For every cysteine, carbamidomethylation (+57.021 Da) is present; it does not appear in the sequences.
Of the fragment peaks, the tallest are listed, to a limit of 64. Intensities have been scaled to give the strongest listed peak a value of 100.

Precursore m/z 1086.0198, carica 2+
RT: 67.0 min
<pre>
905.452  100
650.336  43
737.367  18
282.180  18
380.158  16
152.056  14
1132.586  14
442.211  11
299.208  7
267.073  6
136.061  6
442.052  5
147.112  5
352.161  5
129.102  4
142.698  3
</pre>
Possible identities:
#1 S(+79.97)VLCSTPTINIPASPFMQK [high]
Mods: phosphorylation on S1 | Elemental formula: C92H152N23O31PS2 | Error: +2.2 ppm | Matched intensity: 87% | Cleavages seen: 7 of 18 | Source protein: Lymphokine-activated killer T-cell-originated protein kinase (PBK, Q96KB5) | Location: 19-37 | Taxon: Homo sapiens | Observed mass: 2170.025 Da | Stretches of unproven order: S1-V2, C4-I9, N10-I11, P12-A13, P15-Q18
Peak labels: 129.102 y1-H2O, 147.112 y1, 267.073 b2, 282.180 b3-H3PO4, 352.161 a3, 380.158 b3, 442.211 b4-H3PO4, 650.336 y5, 737.367 y6, 905.452 y8, 1132.586 y10

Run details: Source species: Homo sapiens. The enzyme used for digestion was trypsin. Acquisition instrument: Q Exactive Plus.